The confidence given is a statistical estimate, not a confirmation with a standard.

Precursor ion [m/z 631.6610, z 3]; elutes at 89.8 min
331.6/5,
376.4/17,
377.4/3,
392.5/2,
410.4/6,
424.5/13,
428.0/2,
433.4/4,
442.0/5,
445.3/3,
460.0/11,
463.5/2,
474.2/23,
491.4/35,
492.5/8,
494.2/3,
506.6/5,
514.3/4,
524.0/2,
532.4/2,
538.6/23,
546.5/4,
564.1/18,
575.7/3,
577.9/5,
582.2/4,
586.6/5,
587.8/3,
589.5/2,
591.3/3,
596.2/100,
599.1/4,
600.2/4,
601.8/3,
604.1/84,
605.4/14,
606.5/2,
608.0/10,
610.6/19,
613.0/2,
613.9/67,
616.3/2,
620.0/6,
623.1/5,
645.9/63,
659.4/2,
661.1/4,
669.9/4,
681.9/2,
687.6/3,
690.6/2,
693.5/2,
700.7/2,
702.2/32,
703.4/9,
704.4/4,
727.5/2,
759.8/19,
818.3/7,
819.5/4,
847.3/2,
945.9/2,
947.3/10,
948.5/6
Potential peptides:
- [+229.1629]-M[+15.9949]HM[+15.9949]WVEDVLDK[+229.1629] (confidence 99%)
PTMs: a TMT 6/10/11-plex tag on the N-terminus, oxidation on M1, oxidation on M3 and a TMT 6/10/11-plex tag on K11
Theoretical neutral mass: 1891.9578 Da
Explained intensity: 51%
Bonds covered: 9 of 10
Source protein: Prenylcysteine oxidase 1 (PCYOX1, Q9UHG3)
Position in protein: 152-162
Organism: Homo sapiens
Stretches of unproven order: M1-H2
Marked peaks:
331.6/5 [none],
376.4/17 [y1],
377.4/3 [y1 isotope],
392.5/2 [none],
410.4/6 [none],
424.5/13 [b4++],
428.0/2 [none],
433.4/4 [none],
442.0/5 [none],
445.3/3 [none],
460.0/11 [none],
463.5/2 [none],
474.2/23 [none],
491.4/35 [y2],
492.5/8 [y2 isotope],
494.2/3 [none],
506.6/5 [none],
514.3/4 [b2],
524.0/2 [none],
532.4/2 [none],
538.6/23 [b6++],
546.5/4 [none],
564.1/18 [none],
575.7/3 [none],
577.9/5 [none],
582.2/4 [none],
586.6/5 [none],
587.8/3 [none],
589.5/2 [none],
591.3/3 [none],
596.2/100 [b7++],
599.1/4 [none],
600.2/4 [none],
601.8/3 [none],
604.1/84 [y3],
605.4/14 [none],
606.5/2 [none],
608.0/10 [y8-H2O++],
610.6/19 [none],
613.0/2 [none],
613.9/67 [none],
616.3/2 [none],
620.0/6 [none],
623.1/5 [none],
645.9/63 [none],
659.4/2 [none],
661.1/4 [b3],
669.9/4 [none],
681.9/2 [none],
687.6/3 [none],
690.6/2 [none],
693.5/2 [none],
700.7/2 [none],
702.2/32 [b9++],
703.4/9 [none],
704.4/4 [none],
727.5/2 [none],
759.8/19 [b10++],
818.3/7 [y5],
819.5/4 [y5 isotope],
847.3/2 [none],
945.9/2 [none],
947.3/10 [y6],
948.5/6 [none]

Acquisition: Taxonomy: Homo sapiens. Experimental condition: run type: fraction series; material: hiPSC-derived pancreatic endocrine cells and adult pancreatic islets (mixed in TMT pool); extract: basic pH reversed-phase peptide fraction. The enzyme used for digestion was trypsin. The instrument in this experiment was Orbitrap Fusion; ions were fragmented by CID. MS2 resolution: low (0.5 m/z tolerance).